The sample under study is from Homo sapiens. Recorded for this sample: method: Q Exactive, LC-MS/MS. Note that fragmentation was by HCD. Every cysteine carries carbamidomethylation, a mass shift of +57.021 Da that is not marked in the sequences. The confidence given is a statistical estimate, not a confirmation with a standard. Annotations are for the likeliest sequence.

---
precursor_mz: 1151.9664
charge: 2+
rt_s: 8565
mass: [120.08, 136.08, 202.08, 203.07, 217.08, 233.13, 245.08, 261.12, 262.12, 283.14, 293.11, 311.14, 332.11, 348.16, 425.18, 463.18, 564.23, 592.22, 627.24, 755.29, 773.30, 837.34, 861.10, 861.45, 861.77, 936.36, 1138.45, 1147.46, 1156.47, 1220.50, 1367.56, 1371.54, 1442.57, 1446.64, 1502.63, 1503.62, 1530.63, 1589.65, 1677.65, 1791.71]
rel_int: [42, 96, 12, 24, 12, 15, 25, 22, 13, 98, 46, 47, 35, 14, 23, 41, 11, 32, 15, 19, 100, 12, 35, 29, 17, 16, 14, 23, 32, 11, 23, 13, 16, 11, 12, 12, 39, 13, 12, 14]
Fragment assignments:
773.30	y6
936.36	y7
1147.46	y9
1371.54	y11
1442.57	y12
1589.65	y13
1791.71	y15
311.14	b2
425.18	b3
627.24	b5
1156.47	b10
1367.56	b12
1530.63	b13
293.11	y2-H2O
755.29	y6-H2O
1138.45	b10-H2O
283.14	a2
1502.63	a13
202.08	int. NS
203.07	int. SD
217.08	int. DE-CO
233.13	int. YP-CO
245.08	int. DE
261.12	int. YP
262.12	int. FN
332.11	int. SDE
348.16	int. PYS
463.18	int. PYSD
592.22	int. PYSDE
120.08	imm(F)
136.08	imm(Y)
1503.62	a13 iso1
Best match: YFNSDSFASHPNYPYSDEY
ID confidence: almost certain
Modified residues: none
Elemental formula: C106H131N23O36
Precursor error: +2.4 ppm
Cleavages seen: 10 of 18
Protein's organism: Homo sapiens
Stretches of unproven order: Y1-F2, S9-H10, P11-N12, P14-Y19